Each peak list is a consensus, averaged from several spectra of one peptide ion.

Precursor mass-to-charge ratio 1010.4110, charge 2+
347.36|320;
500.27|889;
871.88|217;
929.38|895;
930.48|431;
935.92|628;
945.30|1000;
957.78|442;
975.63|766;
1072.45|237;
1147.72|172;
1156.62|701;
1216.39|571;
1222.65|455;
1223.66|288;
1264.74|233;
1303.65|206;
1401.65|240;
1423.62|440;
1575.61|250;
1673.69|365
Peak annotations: y3+ at 347.36, y11+ at 1222.65, b4+ at 500.27, b9+ at 1156.62, b14+ at 1673.69, b8-H3PO4+ at 929.38, b14-H3PO4+ at 1575.61, b15-H2O++ at 871.88, b8-H3PO4+ iso1 at 930.48, y11+ iso1 at 1223.66
Candidate peptides: {"NRNDMS[+79.9663]NDEMLTGDSIK": "75%", "NRNDMSNDEMLT[+79.9663]GDSIK": "10%"}
These differ only in where the modification sits.

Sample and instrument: Sample: Plasmodium falciparum. Precursors were fragmented using CID. MS2 resolution: low (0.5 m/z tolerance).